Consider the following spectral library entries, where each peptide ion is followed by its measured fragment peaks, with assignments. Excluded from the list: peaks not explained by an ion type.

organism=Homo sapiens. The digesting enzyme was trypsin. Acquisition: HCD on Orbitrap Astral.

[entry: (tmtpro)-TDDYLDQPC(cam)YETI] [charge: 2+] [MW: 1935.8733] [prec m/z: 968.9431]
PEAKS
136.0753   45 immonium Y
233.1498   18 y2
521.2875   32 b2
636.3180   100 b3
651.2419   21 internal PC(cam)YET
799.3789   96 b4
912.4647   18 b5
1027.4866   47 b6
1155.5507   44 b7
Conf.: confident

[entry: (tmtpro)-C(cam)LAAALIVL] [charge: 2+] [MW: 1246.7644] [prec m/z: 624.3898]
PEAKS
231.1706   6 y2
465.2418   14 b1
578.3326   18 b2
649.3626   45 b3
720.4000   51 b4
791.4379   100 b5
904.5275   32 b6
Conf.: confident

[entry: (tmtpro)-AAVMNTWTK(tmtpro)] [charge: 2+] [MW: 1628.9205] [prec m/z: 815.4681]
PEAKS
305.2141   100 intact tag
376.2495   98 b1
447.2883   61 b2
451.3178   42 y1
546.3560   49 b3
552.3671   79 y2
791.4352   43 b5
892.4991   30 b6
953.5552   21 y5
1161.6071   19 b8-H2O
Conf.: confident

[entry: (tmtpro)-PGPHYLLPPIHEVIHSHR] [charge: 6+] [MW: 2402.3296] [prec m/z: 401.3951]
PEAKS
110.0709   44 immonium H
175.1184   24 y1
305.2137   49 intact tag
338.8440   22 y8 3+
347.2013   100 b4 2+
376.5407   27 y9 3+
399.2089   45 y3
428.7342   75 b5 2+
459.2897   29 b2
485.2783   39 b6 2+
507.7646   78 y8 2+
536.2660   27 y4
574.2984   25 internal PPIHE
632.3357   32 y5-NH3
673.3643   32 internal PPIHEV
Conf.: confident

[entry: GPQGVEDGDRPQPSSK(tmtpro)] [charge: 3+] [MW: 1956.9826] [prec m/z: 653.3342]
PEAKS
155.0811   68 b2
198.1223   12 internal PQ-CO
226.1174   19 internal PQ
283.1392   17 b3
340.1599   10 b4
465.7639   11 y6-NH3 2+
552.3265   30 y7 2+
625.3793   11 y3
638.3522   97 y9 2+
695.8601   36 y10 2+
722.4366   18 y4
751.3853   15 y11-H2O 2+
760.3855   25 y11 2+
801.4031   10 y12-NH3 2+
809.9204   22 y12 2+
829.4216   12 y13-H2O 2+
838.4307   100 y13 2+
893.9448   33 y14-NH3 2+
902.4556   12 y14 2+
947.5432   16 y6
Conf.: confident